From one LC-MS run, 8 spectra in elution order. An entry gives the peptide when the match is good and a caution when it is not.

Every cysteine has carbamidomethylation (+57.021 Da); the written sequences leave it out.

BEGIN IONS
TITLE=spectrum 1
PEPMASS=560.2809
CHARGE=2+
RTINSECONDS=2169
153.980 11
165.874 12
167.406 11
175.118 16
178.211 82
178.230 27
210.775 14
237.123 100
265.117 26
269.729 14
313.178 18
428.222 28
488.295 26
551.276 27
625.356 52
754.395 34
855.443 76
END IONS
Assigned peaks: none
Plausible peptides: no peptide assigned

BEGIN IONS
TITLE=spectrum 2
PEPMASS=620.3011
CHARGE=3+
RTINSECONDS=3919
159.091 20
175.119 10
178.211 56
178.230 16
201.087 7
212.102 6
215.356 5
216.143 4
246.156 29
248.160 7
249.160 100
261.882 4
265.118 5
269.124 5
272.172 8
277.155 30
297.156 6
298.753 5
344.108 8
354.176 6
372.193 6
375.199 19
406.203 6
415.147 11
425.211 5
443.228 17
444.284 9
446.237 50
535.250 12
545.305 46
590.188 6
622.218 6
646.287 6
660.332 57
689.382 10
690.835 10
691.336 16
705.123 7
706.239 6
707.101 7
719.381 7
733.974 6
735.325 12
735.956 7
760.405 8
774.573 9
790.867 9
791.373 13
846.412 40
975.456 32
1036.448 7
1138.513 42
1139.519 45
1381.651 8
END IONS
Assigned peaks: none
Plausible peptides: unassigned

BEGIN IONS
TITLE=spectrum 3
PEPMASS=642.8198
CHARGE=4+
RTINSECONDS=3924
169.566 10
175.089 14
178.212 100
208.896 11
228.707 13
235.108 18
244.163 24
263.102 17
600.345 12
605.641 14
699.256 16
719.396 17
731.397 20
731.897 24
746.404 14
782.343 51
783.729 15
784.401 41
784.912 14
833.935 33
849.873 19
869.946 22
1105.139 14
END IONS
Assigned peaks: 244.163 is y2 +PK; 600.345 is y9++; 731.397 is y11++ +DF; 869.946 is y13++ +NY; 175.089 is a2; 731.897 is y11++ iso1
Plausible peptides:
- AMQEQLENYDFTK[GG]FHSLKPK, 30%
- AMQEQLENYDFTKFHSLK[GG]PK, 25%
- none of these, 45%
These differ only in where the modification sits.

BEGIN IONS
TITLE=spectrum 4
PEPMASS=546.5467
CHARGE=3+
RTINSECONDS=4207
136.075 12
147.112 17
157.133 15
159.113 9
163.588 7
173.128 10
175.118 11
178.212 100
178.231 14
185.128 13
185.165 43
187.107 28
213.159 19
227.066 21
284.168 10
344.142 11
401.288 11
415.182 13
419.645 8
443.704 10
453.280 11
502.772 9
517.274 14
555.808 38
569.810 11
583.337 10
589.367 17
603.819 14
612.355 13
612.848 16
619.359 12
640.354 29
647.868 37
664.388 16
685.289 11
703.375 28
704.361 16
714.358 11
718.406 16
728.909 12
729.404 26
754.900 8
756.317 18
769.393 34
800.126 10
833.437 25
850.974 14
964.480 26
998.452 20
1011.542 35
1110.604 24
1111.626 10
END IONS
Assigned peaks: none
Plausible peptides: no reliable match

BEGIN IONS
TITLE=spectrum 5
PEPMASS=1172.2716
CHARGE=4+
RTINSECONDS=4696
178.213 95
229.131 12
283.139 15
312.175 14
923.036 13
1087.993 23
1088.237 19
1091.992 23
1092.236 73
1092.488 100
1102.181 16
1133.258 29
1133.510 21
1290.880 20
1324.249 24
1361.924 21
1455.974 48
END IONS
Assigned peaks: none
Plausible peptides: none found

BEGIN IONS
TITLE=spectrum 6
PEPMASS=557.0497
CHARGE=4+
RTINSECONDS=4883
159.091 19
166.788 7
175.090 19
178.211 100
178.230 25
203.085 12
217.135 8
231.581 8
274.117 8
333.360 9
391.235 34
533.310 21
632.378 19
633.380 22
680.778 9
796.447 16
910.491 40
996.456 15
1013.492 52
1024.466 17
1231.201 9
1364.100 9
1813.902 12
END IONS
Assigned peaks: none
Plausible peptides: unassigned

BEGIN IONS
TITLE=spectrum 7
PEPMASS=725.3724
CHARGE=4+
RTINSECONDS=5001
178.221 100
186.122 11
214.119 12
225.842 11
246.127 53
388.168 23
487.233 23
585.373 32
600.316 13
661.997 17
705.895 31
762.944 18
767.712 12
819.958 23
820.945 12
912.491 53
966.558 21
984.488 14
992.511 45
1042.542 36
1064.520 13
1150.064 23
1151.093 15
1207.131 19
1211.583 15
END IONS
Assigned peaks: none
Plausible peptides: not identified

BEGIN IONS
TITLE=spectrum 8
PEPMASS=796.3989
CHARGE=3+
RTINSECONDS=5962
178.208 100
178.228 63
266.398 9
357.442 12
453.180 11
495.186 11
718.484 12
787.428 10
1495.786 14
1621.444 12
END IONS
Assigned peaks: 787.428 is y12++; 453.180 is b4
Plausible peptides:
- M[Oxidation]SFAM[Oxidation]TLKK[GG]KLEEEEAEVK, 25%
- M[Oxidation]SFAM[Oxidation]TLK[GG]KKLEEEEAEVK, 20%
- M[Oxidation]SFAM[Oxidation]TLKKK[GG]LEEEEAEVK, 15%
- none of these, 40%
These differ only in where the modification sits.

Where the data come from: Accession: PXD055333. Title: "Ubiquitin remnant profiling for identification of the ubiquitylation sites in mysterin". The biological material was derived from Homo sapiens. Sample details: strain: HEK293T; material: cells; genotype: mysterin ATPase mutant (K2426A/K2775A) overexpression; extract: K-ε-GG ubiquitin remnant peptide enrichment. enzyme=trypsin. Acquisition: HCD on Orbitrap Fusion Lumos.